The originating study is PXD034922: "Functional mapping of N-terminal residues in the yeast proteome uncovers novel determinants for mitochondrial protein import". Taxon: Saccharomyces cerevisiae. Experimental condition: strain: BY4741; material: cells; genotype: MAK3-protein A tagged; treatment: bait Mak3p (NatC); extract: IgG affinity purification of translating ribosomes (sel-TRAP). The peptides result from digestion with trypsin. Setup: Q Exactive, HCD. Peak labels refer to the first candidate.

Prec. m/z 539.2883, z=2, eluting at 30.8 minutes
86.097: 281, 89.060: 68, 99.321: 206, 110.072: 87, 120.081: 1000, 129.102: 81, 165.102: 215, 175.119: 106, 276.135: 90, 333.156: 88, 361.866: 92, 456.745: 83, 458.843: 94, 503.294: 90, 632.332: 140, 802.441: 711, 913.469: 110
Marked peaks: {"175.12": "y1+", "503.29": "y4+", "632.33": "y5+", "802.44": "y7+", "276.14": "b2+", "333.16": "b3+", "913.47": "y8-NH3+", "456.75": "y8-H2O++", "86.10": "imm L/I", "120.08": "imm F"}
Peptide candidates: {"FQGLESQIR": "99%"}
Mods: none
Chemical formula: C47H76N14O15
Bonds covered: 5 of 8
Protein match: Kinesin-like protein KIP2 (KIP2, P28743)
Protein's organism: Saccharomyces cerevisiae
Precursor neutral mass: 1076.562 Da